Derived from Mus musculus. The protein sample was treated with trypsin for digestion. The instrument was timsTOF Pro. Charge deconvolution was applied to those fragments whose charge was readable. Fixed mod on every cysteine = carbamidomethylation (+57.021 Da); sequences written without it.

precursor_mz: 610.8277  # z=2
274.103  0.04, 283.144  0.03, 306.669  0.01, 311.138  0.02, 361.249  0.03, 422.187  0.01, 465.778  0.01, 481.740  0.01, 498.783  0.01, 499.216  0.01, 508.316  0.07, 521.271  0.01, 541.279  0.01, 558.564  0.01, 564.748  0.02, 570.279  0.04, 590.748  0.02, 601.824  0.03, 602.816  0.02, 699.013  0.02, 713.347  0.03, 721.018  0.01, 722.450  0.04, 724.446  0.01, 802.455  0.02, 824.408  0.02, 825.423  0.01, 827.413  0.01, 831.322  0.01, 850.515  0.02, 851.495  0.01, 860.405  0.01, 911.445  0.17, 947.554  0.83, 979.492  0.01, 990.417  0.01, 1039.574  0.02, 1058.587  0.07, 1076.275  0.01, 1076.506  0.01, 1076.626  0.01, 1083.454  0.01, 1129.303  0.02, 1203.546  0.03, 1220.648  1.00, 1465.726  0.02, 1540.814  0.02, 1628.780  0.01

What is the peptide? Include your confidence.
SGEPQK[hydroxyisobutyryl]FTLK (fairly high)

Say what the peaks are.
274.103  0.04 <b3>, 283.144  0.03 <unknown>, 306.669  0.01 <unknown>, 311.138  0.02 <unknown>, 361.249  0.03 <y3>, 422.187  0.01 <unknown>, 465.778  0.01 <unknown>, 481.740  0.01 <unknown>, 498.783  0.01 <unknown>, 499.216  0.01 <b5>, 508.316  0.07 <y4>, 521.271  0.01 <unknown>, 541.279  0.01 <unknown>, 558.564  0.01 <unknown>, 564.748  0.02 <unknown>, 570.279  0.04 <unknown>, 590.748  0.02 <unknown>, 601.824  0.03 <precursor-H2O++>, 602.816  0.02 <unknown>, 699.013  0.02 <unknown>, 713.347  0.03 <b6>, 721.018  0.01 <unknown>, 722.450  0.04 <y5>, 724.446  0.01 <unknown>, 802.455  0.02 <unknown>, 824.408  0.02 <unknown>, 825.423  0.01 <unknown>, 827.413  0.01 <unknown>, 831.322  0.01 <unknown>, 850.515  0.02 <y6>, 851.495  0.01 <unknown>, 860.405  0.01 <b7>, 911.445  0.17 <unknown>, 947.554  0.83 <y7>, 979.492  0.01 <unknown>, 990.417  0.01 <unknown>, 1039.574  0.02 <unknown>, 1058.587  0.07 <y8-H2O>, 1076.275  0.01 <unknown>, 1076.506  0.01 <unknown>, 1076.626  0.01 <unknown>, 1083.454  0.01 <unknown>, 1129.303  0.02 <unknown>, 1203.546  0.03 <unknown>, 1220.648  1.00 <precursor>, 1465.726  0.02 <unknown>, 1540.814  0.02 <unknown>, 1628.780  0.01 <unknown>

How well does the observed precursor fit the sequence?
Error -3.3 ppm vs. calculated m/z 610.8297.

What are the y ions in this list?
y3, y4, y5, y6 and y7.

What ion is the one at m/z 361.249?
Ion: y3. m/z: 361.249. Corresponds to the last 3 residues (TLK), charge 1+.